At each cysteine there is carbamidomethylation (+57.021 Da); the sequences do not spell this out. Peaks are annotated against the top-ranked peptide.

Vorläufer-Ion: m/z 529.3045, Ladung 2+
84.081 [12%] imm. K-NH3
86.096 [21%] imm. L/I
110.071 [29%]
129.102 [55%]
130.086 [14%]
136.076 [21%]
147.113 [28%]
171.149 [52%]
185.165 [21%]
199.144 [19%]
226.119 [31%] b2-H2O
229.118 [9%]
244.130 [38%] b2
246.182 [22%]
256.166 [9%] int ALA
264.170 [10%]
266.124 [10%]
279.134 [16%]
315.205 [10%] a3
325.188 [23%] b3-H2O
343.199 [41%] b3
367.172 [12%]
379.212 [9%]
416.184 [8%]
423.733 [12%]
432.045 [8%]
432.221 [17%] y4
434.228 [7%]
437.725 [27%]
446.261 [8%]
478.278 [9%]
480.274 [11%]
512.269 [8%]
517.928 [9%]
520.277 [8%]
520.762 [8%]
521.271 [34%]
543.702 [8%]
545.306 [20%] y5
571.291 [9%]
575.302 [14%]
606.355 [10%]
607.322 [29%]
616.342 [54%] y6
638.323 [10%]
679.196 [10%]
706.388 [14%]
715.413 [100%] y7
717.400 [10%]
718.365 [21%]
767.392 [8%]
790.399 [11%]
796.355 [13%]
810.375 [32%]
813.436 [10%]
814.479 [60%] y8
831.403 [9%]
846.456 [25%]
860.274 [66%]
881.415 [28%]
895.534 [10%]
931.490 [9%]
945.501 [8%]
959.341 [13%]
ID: DKVVALAEGR
Conf.: 99%
Precursor error: +1.6 ppm
Explained intensity: 33%
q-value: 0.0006
Source protein: ADP-ribosylation factor GTPase-activating protein 1 (ARFGAP1, Q8N6T3)
Residues: 113-122
Order not fixed by the main ion series: D1-K2, A7-R10

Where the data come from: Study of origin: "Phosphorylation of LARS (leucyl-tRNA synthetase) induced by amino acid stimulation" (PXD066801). The origin of the sample is Homo sapiens. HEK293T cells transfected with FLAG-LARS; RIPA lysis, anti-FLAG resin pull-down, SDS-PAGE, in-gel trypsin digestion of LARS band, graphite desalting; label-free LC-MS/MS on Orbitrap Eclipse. Sample details: strain: HEK293T; material: cells; genotype: overexpression of FLAG-tagged LARS; extract: anti-FLAG affinity purification, in-gel digest of LARS band. Digestion: trypsin. Run on Orbitrap Eclipse.